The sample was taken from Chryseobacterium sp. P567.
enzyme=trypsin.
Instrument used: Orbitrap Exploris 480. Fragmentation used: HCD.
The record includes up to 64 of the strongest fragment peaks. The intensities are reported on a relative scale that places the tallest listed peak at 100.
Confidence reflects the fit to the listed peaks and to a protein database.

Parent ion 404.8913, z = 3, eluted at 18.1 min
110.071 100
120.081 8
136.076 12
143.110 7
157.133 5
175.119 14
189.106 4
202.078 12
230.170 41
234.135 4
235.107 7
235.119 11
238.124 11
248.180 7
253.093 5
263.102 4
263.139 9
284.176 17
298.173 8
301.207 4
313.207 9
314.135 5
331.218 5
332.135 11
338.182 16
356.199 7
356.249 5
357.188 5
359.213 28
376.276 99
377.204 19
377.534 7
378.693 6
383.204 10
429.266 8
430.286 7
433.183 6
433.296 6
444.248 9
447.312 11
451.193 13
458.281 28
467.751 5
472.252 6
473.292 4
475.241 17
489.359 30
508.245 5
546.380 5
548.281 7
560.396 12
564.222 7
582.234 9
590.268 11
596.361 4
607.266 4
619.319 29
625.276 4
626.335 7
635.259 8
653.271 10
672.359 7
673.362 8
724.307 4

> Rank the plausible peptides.
HPDTMAAIK(+229.16), 99%

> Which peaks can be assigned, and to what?
110.071 (imm H), 230.170 (tag ion), 235.119 (b2), 314.135 (int. PDT), 332.135 (b3-H2O), 376.276 (y1), 433.183 (b4-H2O), 451.193 (b4), 489.359 (y2), 560.396 (y3), 564.222 (b5-H2O), 582.234 (b5), 625.276 (a6), 635.259 (b6-H2O), 653.271 (b6), 724.307 (b7)

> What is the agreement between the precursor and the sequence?
By calculation the m/z is 404.8918, which means an error of -1.2 ppm.

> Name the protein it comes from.
ATP synthase subunit alpha (atpA, A0A5R9PUY3, Chryseobacterium indologenes), residues 493 to 501 (other genes whose proteins hold it: 1).

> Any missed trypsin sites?
Missed cleavages: none.